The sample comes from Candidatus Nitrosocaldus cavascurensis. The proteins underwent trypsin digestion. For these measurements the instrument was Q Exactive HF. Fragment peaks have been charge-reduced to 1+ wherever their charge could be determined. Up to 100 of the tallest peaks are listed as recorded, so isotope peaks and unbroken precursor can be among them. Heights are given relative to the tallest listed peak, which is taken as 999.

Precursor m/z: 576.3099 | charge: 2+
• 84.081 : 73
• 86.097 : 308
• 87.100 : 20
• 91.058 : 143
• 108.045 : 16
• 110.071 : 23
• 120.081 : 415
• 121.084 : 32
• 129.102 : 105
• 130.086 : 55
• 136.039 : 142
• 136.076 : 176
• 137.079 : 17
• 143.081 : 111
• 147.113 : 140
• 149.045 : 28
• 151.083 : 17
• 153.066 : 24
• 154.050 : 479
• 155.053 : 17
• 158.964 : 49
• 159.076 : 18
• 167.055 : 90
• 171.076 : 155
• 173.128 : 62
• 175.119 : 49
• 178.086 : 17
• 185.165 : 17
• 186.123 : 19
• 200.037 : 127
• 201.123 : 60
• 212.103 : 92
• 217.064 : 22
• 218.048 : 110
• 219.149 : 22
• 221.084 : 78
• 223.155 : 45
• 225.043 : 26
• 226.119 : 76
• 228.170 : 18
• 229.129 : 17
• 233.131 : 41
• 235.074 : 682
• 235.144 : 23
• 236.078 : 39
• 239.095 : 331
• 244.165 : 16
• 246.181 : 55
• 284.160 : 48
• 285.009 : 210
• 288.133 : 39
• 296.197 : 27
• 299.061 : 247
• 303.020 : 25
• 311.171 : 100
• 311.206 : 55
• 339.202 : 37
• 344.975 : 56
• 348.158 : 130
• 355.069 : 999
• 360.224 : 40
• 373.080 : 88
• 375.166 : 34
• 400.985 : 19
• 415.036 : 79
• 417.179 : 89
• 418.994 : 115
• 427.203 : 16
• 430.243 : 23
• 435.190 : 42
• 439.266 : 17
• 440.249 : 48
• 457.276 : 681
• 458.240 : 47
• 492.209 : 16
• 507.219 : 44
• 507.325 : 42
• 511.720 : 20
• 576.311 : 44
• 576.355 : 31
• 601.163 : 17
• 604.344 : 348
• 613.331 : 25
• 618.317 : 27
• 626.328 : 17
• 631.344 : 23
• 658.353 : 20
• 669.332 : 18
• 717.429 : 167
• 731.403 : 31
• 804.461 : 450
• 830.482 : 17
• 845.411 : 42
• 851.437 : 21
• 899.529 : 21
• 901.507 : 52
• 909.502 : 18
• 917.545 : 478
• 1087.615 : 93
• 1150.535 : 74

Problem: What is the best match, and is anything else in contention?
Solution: SM[+15.9949]LSIFPNVK
Confidence in the match: confident, 99%

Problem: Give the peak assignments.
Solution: imm. K-NH3 (84.081), imm. L/I (86.097), imm. L/I iso1 (87.100), imm. F (120.081), imm. F iso1 (121.084), y1-H2O (129.102), y1-NH3 (130.086), y1 (147.113), b2-CH4SO (171.076), internal-LS-CO (173.128), internal-LS (201.123), internal-PN (212.103), b2-H2O (217.064), y2-H2O (228.170), b2 (235.074), b2 iso1 (236.078), y2 (246.181), b3-CH4SO (284.160), internal-PNV (311.171), b3 (348.158), y3 (360.224), b4-H2O (417.179), b4 (435.190), y4-H2O (439.266), y4-NH3 (440.249), y4 (457.276), internal-FPNV (458.240), precursor²⁺ (576.311), y5 (604.344), b6-CH4SO (631.344), y6 (717.429), y7 (804.461), y8-H2O (899.529), y8 (917.545)

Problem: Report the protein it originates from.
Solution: Putative ubiquinone/menaquinone biosynthesis methyltransferase UbiE (ubiE, A0A2K5APX3), residues 69 to 78.